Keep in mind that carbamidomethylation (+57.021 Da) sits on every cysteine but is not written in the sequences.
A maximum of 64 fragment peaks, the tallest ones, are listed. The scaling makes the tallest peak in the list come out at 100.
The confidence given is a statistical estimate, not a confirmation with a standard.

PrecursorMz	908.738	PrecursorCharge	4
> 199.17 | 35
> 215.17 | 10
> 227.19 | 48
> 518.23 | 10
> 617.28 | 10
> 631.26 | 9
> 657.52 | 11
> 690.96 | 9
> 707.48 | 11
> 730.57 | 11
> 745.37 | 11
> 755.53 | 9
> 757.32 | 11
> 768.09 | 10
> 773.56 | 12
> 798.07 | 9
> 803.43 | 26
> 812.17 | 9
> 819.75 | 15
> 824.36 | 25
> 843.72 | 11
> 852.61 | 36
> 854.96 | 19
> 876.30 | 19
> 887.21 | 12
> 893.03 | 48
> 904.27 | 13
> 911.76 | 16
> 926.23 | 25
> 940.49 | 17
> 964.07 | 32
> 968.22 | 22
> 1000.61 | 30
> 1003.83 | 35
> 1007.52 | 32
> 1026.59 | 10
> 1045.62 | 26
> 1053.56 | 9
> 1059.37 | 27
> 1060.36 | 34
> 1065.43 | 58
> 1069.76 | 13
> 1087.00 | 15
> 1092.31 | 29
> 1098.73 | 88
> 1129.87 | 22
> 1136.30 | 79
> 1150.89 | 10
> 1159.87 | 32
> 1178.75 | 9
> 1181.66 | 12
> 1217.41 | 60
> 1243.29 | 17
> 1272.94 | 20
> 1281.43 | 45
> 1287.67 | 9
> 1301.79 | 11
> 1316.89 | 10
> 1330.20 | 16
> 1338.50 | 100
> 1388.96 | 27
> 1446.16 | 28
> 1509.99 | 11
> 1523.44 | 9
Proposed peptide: IIITGDEDVDQDQALALAIKEAKLQHPDMLVTK [99%]
Theoretical neutral mass: 3630.9179 Da
Backbone bonds with an ion: 20 of 32
Taxon: Pogona vitticeps
Order not fixed by the main ion series: I3-G5, Q13-A14, A22-K23, L24-Q25, P27-K33
Annotation:
m/z 1136.30: y31+++
m/z 1217.41: y22++
m/z 227.19: b2
m/z 893.03: y24+++
m/z 1281.43: y23++
m/z 1003.83: y18++
m/z 199.17: a2
m/z 1060.36: y19++
m/z 1007.52: y27+++
m/z 1159.87: y21++
m/z 1446.16: y26++
m/z 803.43: y7
m/z 1045.62: y28+++
m/z 926.23: y25+++
m/z 968.22: y17++
m/z 876.30: y15++
m/z 940.49: y8
m/z 911.76: y16++
m/z 819.75: y14++
m/z 904.27: parent-H2O++++
m/z 773.56: y21+++
m/z 1181.66: y10
m/z 707.48: y19+++
m/z 1509.99: y13
m/z 1150.89: y21-H2O++
m/z 755.53: y13++
m/z 690.96: y12++

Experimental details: The sample was prepared from Pogona vitticeps. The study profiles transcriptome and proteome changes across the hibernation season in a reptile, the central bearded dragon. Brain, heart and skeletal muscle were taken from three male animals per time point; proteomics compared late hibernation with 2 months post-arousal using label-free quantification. The protease used was trypsin. The instrument used was Orbitrap Fusion Lumos. The fragment scans are low resolution (about ±0.5 m/z).